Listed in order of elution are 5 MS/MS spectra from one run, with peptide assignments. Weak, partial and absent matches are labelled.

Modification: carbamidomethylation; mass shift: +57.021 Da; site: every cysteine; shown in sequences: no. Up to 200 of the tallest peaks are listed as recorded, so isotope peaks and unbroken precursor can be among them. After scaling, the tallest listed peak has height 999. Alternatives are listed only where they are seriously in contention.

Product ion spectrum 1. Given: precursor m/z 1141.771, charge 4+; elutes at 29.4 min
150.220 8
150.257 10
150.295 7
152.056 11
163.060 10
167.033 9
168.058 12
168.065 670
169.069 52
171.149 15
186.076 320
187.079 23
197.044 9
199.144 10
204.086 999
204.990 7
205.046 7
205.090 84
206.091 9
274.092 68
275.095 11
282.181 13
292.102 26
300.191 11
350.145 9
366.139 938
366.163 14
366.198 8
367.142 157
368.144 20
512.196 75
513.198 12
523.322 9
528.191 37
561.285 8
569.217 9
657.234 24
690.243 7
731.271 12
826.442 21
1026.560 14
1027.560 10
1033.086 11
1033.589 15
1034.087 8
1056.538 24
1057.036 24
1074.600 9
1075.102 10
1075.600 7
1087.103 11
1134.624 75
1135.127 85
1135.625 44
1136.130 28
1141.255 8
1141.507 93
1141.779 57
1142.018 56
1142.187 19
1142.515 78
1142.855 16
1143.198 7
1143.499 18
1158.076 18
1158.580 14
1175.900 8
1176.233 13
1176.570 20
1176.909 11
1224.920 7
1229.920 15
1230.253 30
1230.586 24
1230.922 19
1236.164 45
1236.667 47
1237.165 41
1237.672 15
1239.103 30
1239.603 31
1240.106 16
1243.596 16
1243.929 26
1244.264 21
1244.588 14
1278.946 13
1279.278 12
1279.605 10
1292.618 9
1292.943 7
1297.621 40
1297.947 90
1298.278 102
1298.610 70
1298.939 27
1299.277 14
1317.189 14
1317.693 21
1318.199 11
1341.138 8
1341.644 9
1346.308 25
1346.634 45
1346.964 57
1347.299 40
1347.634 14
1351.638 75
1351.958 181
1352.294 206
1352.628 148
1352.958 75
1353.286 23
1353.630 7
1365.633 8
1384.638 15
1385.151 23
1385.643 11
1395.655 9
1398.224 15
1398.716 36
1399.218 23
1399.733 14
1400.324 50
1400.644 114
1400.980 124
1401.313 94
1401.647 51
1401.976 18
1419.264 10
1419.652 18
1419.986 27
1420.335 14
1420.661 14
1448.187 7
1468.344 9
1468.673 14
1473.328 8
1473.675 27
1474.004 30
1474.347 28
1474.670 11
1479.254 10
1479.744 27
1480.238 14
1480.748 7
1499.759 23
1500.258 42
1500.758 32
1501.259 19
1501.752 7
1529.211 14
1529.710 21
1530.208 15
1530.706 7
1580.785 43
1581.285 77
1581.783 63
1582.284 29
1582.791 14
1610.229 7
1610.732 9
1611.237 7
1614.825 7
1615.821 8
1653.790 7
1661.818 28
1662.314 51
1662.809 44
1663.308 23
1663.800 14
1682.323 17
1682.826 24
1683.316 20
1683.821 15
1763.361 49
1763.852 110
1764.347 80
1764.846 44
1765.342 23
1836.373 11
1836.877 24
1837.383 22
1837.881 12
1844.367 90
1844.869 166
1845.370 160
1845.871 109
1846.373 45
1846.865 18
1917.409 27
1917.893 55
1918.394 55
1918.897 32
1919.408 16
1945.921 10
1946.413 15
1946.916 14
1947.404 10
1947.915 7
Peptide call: unidentified
Precursor neutral mass: 4563.055 Da

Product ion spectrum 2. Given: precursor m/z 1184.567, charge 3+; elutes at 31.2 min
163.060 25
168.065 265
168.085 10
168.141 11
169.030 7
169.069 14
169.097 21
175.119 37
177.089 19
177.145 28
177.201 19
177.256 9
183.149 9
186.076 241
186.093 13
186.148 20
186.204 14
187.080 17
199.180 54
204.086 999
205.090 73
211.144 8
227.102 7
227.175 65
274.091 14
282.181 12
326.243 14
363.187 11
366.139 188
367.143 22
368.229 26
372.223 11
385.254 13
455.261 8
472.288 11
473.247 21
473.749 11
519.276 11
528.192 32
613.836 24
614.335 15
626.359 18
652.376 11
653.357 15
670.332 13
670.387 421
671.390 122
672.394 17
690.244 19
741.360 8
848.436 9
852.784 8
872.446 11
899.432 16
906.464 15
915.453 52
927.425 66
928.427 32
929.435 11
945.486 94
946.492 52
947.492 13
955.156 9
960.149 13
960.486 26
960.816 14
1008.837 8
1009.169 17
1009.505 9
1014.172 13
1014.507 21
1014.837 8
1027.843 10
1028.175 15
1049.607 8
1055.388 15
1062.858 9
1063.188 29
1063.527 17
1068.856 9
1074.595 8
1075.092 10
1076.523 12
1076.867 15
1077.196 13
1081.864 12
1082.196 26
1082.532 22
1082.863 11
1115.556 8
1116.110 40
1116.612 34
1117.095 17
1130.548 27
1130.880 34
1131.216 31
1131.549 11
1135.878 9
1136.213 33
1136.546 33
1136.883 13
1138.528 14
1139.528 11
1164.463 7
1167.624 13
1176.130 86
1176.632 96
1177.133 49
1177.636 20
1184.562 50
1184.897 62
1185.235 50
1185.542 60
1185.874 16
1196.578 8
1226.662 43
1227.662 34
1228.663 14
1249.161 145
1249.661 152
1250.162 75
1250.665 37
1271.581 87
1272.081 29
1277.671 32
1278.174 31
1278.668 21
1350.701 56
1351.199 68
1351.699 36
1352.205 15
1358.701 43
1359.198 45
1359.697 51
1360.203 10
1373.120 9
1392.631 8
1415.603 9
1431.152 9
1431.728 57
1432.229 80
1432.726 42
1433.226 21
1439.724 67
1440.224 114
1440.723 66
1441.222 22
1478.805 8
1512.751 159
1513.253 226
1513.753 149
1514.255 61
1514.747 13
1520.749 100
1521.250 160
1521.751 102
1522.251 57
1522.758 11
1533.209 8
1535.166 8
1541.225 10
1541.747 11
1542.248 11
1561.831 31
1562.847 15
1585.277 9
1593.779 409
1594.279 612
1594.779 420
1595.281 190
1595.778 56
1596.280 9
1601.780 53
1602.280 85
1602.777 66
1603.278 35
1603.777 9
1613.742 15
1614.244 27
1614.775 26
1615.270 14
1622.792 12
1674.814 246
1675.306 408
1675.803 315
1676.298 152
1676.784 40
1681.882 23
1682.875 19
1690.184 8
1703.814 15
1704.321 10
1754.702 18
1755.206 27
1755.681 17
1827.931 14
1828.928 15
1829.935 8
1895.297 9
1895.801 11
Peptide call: IIVPLNNREN[+1403.5073]ISDPTSPLR
Conf.: 90%
PTMs: an N-glycan of composition HexNAc3Hex4Fuc1 on N10
Elemental formula: C147H247N31O69
Monoisotopic mass: 3550.6772 Da
Matched intensity: 43%
Bonds covered: 7 of 18
Precursor neutral mass: 3550.679 Da
Identified fragments: 175.119 is y1+ +R, 385.254 is y3+ +PL, 472.288 is y4+ +S, 670.387 is y6+ +PT, 872.446 is y8+ +SD, 227.175 is b2+ +II, 326.243 is b3+ +V, 368.229 is y3-NH3+, 652.376 is y6-H2O+, 653.357 is y6-NH3+, 199.180 is a2+, 168.065 is oxonium HexNAc-2H2O, 186.076 is oxonium HexNAc-H2O, 204.086 is oxonium HexNAc, 366.139 is oxonium HexHexNAc, 528.192 is oxonium Hex2HexNAc, 960.149 is Y4+++, 1014.172 is Y5+++, 1176.130 is Y1++, 1249.161 is Y1+Fuc++, 1277.671 is Y2++, 1350.701 is Y2+Fuc++, 1358.701 is Y3++, 1439.724 is Y4++, 1520.749 is Y5++, 1184.562 is precursor+++, 183.149 is int(PL-CO), 211.144 is int(PL), 205.090 is oxonium HexNAc 13C, 367.143 is oxonium HexHexNAc 13C, 671.390 is y6+ 13C, 672.394 is y6+ 13C2, 960.486 is Y4+++ 13C, 960.816 is Y4+++ 13C2, 1014.507 is Y5+++ 13C, 1014.837 is Y5+++ 13C2, 1176.632 is Y1++ 13C, 1177.133 is Y1++ 13C2, 1177.636 is Y1++ 13C3, 1184.897 is precursor+++ 13C, 1185.235 is precursor+++ 13C2, 1249.661 is Y1+Fuc++ 13C, 1250.162 is Y1+Fuc++ 13C2, 1250.665 is Y1+Fuc++ 13C3, 1278.174 is Y2++ 13C, 1278.668 is Y2++ 13C2, 1351.199 is Y2+Fuc++ 13C, 1351.699 is Y2+Fuc++ 13C2, 1352.205 is Y2+Fuc++ 13C3, 1359.198 is Y3++ 13C, 1359.697 is Y3++ 13C2, 1360.203 is Y3++ 13C3, 1440.224 is Y4++ 13C, 1440.723 is Y4++ 13C2, 1441.222 is Y4++ 13C3, 1521.250 is Y5++ 13C, 1521.751 is Y5++ 13C2, 1522.251 is Y5++ 13C3

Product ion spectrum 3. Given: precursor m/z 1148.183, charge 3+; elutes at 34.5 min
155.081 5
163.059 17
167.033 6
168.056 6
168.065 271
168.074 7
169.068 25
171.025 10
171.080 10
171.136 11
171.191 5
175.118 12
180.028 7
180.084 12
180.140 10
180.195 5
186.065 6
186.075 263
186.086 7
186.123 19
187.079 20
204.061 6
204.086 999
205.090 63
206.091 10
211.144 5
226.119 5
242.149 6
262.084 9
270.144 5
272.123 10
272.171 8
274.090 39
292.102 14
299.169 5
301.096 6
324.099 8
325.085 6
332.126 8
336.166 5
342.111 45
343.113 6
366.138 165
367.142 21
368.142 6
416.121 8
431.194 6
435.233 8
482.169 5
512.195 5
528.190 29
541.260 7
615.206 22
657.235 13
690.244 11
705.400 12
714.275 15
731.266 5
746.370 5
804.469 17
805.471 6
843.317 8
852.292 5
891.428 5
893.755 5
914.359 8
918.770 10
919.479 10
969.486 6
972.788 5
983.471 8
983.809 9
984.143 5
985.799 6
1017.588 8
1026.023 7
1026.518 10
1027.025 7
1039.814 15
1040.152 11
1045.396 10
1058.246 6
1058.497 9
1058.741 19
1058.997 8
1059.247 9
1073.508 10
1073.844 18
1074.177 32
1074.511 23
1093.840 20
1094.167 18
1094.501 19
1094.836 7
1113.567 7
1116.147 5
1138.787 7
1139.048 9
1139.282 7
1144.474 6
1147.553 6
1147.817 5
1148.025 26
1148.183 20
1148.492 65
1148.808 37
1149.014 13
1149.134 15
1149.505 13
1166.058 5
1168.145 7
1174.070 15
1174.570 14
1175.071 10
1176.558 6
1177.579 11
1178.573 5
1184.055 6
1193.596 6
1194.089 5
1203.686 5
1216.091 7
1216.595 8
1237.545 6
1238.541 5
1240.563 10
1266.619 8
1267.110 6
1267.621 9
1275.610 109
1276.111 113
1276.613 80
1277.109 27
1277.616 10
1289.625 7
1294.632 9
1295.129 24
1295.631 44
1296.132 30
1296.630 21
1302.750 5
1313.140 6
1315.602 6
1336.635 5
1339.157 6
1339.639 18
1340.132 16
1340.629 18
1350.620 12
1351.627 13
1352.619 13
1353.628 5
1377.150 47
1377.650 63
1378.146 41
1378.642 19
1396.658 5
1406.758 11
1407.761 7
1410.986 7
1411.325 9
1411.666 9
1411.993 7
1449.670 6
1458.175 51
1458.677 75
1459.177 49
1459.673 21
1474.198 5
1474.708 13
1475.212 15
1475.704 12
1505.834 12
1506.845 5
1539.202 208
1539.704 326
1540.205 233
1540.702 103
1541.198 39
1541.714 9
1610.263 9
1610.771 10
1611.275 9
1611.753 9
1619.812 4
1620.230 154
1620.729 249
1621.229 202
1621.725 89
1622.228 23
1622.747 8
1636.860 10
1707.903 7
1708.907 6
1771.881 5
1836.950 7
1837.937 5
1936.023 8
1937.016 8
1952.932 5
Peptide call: LAGKPTHVNVSVVMAEVDGTCY carrying about 1095 Da of N-glycan of unsettled composition
Conf.: 90%
Precursor neutral mass: 3441.527 Da
Identified fragments: 342.111 is y2+ +CY, 615.206 is y5+ +DGT, 714.275 is y6+ +V, 1045.396 is y9+ +MAE, 705.400 is b7+, 804.469 is b8+ +V, 324.099 is y2-H2O+, 482.169 is y4-H2O+, 168.065 is oxonium HexNAc-2H2O, 186.075 is oxonium HexNAc-H2O, 204.086 is oxonium HexNAc, 366.138 is oxonium HexHexNAc, 528.190 is oxonium Hex2HexNAc, 1174.070 is Y0++, 1275.610 is Y1++, 1377.150 is Y2++, 1458.175 is Y3++, 1539.202 is Y4++, 1620.230 is Y5++, 1148.183 is precursor+++, 186.123 is int(GK), 262.084 is int(TC), 272.123 is int(VDG), 332.126 is int(MAE), 336.166 is int(PTH), 431.194 is int(VMAE), 435.233 is int(PTHV), 169.068 is oxonium HexNAc-2H2O 13C, 187.079 is oxonium HexNAc-H2O 13C, 205.090 is oxonium HexNAc 13C, 206.091 is oxonium HexNAc 13C2, 343.113 is y2+ 13C, 367.142 is oxonium HexHexNAc 13C, 368.142 is oxonium HexHexNAc 13C2, 805.471 is b8+ 13C, 1174.570 is Y0++ 13C, 1175.071 is Y0++ 13C2, 1276.111 is Y1++ 13C, 1276.613 is Y1++ 13C2, 1277.109 is Y1++ 13C3, 1377.650 is Y2++ 13C, 1378.146 is Y2++ 13C2, 1378.642 is Y2++ 13C3, 1458.677 is Y3++ 13C, 1459.177 is Y3++ 13C2, 1459.673 is Y3++ 13C3, 1539.704 is Y4++ 13C, 1540.205 is Y4++ 13C2, 1540.702 is Y4++ 13C3, 1620.729 is Y5++ 13C, 1621.229 is Y5++ 13C2, 1621.725 is Y5++ 13C3

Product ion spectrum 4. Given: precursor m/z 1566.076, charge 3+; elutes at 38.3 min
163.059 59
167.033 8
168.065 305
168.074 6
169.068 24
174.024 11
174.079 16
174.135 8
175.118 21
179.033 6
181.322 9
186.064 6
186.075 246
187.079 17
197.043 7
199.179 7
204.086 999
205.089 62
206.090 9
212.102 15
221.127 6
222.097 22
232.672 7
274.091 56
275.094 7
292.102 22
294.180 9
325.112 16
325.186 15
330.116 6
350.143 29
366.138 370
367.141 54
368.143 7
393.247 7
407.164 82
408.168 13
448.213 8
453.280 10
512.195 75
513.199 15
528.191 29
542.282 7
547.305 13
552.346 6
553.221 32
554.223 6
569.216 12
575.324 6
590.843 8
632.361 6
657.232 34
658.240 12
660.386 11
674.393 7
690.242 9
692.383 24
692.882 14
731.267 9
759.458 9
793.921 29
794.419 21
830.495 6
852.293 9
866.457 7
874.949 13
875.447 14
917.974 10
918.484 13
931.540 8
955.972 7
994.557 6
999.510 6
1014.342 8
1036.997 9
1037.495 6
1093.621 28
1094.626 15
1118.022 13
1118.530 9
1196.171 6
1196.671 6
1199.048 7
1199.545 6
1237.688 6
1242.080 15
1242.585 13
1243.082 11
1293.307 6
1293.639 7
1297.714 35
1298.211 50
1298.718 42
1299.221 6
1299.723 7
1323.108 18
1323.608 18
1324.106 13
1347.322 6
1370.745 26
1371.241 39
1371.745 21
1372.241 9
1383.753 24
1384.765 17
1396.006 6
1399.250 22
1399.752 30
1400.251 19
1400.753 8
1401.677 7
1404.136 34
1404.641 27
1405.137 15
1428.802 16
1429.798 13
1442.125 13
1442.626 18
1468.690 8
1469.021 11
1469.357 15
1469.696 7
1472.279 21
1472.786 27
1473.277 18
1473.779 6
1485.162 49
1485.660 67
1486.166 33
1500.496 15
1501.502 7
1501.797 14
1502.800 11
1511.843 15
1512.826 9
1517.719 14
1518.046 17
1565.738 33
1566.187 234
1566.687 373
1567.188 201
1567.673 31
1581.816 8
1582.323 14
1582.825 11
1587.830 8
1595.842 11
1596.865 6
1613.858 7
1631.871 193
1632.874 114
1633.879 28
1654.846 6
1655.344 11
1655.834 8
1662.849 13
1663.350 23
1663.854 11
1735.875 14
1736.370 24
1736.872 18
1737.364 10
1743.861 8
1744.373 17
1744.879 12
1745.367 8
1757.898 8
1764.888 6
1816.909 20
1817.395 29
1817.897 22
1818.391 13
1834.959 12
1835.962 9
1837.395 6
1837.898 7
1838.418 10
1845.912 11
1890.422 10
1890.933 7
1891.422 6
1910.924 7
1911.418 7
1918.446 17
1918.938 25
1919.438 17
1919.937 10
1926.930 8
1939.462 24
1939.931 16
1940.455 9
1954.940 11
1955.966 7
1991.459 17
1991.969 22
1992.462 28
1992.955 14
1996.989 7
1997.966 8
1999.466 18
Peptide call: no confident match
Precursor neutral mass: 4695.206 Da

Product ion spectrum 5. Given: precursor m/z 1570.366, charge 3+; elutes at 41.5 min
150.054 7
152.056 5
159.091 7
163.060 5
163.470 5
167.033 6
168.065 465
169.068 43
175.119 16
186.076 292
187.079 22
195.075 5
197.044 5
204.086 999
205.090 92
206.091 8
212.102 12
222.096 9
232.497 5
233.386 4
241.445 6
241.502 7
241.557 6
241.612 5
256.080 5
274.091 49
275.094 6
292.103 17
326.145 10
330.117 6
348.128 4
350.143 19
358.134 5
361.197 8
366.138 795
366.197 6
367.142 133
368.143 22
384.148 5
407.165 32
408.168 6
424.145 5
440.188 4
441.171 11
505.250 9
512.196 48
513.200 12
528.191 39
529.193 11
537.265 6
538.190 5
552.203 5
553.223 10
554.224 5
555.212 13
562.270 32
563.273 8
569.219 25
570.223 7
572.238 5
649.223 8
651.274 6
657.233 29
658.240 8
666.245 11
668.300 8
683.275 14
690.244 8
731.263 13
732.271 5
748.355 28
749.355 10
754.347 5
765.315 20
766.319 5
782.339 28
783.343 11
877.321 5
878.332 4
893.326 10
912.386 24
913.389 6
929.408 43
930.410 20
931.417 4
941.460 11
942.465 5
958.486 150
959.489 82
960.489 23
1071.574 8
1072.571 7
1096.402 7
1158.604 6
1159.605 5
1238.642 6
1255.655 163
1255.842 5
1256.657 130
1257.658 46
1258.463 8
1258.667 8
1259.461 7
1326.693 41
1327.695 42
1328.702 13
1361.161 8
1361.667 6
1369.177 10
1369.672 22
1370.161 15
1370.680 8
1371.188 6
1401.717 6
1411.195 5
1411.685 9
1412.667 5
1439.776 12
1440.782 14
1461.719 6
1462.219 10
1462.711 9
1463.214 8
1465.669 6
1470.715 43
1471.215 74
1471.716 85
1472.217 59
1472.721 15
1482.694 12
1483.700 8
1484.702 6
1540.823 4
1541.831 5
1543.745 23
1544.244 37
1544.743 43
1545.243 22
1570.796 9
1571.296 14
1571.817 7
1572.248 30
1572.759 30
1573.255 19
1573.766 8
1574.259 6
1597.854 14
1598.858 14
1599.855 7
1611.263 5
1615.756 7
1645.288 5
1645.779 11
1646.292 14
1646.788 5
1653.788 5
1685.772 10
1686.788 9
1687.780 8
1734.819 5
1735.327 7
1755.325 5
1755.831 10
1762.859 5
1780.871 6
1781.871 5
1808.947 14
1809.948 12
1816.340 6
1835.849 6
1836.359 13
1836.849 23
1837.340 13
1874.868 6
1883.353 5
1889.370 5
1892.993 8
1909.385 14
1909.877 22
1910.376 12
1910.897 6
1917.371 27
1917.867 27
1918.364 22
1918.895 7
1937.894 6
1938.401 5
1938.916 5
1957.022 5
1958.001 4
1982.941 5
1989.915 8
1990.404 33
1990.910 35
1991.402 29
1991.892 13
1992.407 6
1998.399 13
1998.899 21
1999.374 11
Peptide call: NPNNDQVFPNGTLAPSIPIWGGSWR with an N-glycan of about 1972 Da, composition not settled
Conf.: 90%
Precursor neutral mass: 4708.076 Da
Identified fragments: 175.119 is y1+ +R, 562.270 is y5+, 748.355 is y6+ +W, 958.486 is y8+ +PI, 1255.655 is y11+ +PSI, 1326.693 is y12+ +A, 1439.776 is y13+ +L, 1597.854 is y15+ +GT, 1808.947 is y17+ +PN, 212.102 is b2+ +NP, 326.145 is b3+ +N, 555.212 is b5+ +ND, 683.275 is b6+ +Q, 782.339 is b7+ +V, 929.408 is b8+ +F, 1482.694 is b14+, 941.460 is y8-NH3+, 666.245 is b6-NH3+, 765.315 is b7-NH3+, 912.386 is b8-NH3+, 754.347 is a7+, 168.065 is oxonium HexNAc-2H2O, 186.076 is oxonium HexNAc-H2O, 204.086 is oxonium HexNAc, 366.138 is oxonium HexHexNAc, 512.196 is oxonium HexHexNAcFuc, 528.191 is oxonium Hex2HexNAc, 1470.715 is Y1++, 1543.745 is Y1+Fuc++, 1572.248 is Y2++, 358.134 is int(NDQ), 441.171 is int(PNND), 668.300 is int(PNNDQV), 169.068 is oxonium HexNAc-2H2O 13C, 187.079 is oxonium HexNAc-H2O 13C, 205.090 is oxonium HexNAc 13C, 206.091 is oxonium HexNAc 13C2, 367.142 is oxonium HexHexNAc 13C, 368.143 is oxonium HexHexNAc 13C2, 513.200 is oxonium HexHexNAcFuc 13C, 529.193 is oxonium Hex2HexNAc 13C, 563.273 is y5+ 13C, 749.355 is y6+ 13C, 766.319 is b7-NH3+ 13C, 783.343 is b7+ 13C, 913.389 is b8-NH3+ 13C, 930.410 is b8+ 13C, 931.417 is b8+ 13C2, 942.465 is y8-NH3+ 13C, 959.489 is y8+ 13C, 960.489 is y8+ 13C2, 1256.657 is y11+ 13C, 1257.658 is y11+ 13C2, 1258.667 is y11+ 13C3, 1327.695 is y12+ 13C, 1328.702 is y12+ 13C2, 1440.782 is y13+ 13C, 1471.215 is Y1++ 13C, 1471.716 is Y1++ 13C2, 1472.217 is Y1++ 13C3, 1483.700 is b14+ 13C, 1484.702 is b14+ 13C2, 1544.244 is Y1+Fuc++ 13C, 1544.743 is Y1+Fuc++ 13C2, 1545.243 is Y1+Fuc++ 13C3, 1572.759 is Y2++ 13C, 1573.255 is Y2++ 13C2, 1573.766 is Y2++ 13C3, 1598.858 is y15+ 13C, 1599.855 is y15+ 13C2, 1809.948 is y17+ 13C

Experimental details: Proteins digested either in solution (ISD) or by protein aggregation capture (PAC); optional plasma pretreatments coded SMSC and RPR; LC-MS/MS proteomics. Protein digestion was performed with trypsin. Fragmentation was carried out by HCD.